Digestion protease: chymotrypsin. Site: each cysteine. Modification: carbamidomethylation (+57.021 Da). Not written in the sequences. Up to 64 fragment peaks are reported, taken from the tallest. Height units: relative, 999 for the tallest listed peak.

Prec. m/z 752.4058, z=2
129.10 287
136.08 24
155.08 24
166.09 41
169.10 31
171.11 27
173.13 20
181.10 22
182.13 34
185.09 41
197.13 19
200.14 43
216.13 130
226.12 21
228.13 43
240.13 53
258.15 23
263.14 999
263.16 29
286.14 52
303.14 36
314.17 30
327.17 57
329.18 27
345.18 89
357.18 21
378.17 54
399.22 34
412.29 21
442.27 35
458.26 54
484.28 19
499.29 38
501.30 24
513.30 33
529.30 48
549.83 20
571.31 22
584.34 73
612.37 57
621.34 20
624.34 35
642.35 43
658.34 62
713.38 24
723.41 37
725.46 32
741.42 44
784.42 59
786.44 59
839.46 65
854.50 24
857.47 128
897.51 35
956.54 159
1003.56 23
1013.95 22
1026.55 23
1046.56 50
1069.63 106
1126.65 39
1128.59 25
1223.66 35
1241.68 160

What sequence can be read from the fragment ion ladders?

Neutral mass 1502.797 Da (precursor m/z 752.4058, 2+).

For the y series, read from the C-terminus and start from water plus a proton (19.018):
y1 166.09: +147.07 = F
y2 263.14: +97.05 = P
y3 378.17: +115.03 = D
y? 1046.56: +668.39 = a stretch that the mass alone does not identify
Mass difference, last y ion to MH+: 457.24 = a stretch that the mass alone does not identify

With a proton (1.007) as the starting point, the b ladder from the N-terminus reads:
b2 216.13: +215.12 = a mass that would fit K + S
b3 345.18: +129.05 = E
b4 458.26: +113.08 = L/I
b5 529.30: +71.04 = A
b6 658.34: +129.04 = E
b7 786.44: +128.10 = K
b8 857.47: +71.03 = A
b9 956.54: +99.07 = V
b10 1069.63: +113.09 = L/I
b11 1126.65: +57.02 = G
b12 1241.68: +115.03 = D
Gap between the last b ion and the whole peptide (MH+, less water): 244.11 = a mass that would fit F + P, or L/I + M

The steps fix <215.12>ELAEKAVLGDPF, where a mass stands for residues that they leave open. Read L as L or I.

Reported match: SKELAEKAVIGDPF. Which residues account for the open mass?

215.12: SK, 215.127 by calculation
Whole peptide: calculated 1502.798 Da, measured 1502.797.

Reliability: secure, 99%
Assignments:
166.09,y1
171.11,int(AV)
200.14,int(KA)
216.13,b2
240.13,int(KE-H2O)
258.15,int(KE)
263.14,y2
286.14,int(IGD)
314.17,int(ELA)
327.17,b3-H2O
329.18,int(AEK)
345.18,b3
378.17,y3
412.29,int(KAVI)
442.27,int(KELA)
458.26,b4
501.30,a5
529.30,b5
621.34,b12^2
658.34,b6
786.44,b7
839.46,b8-H2O
857.47,b8
956.54,b9
1046.56,y10
1069.63,b10
1126.65,b11
1223.66,b12-H2O
1241.68,b12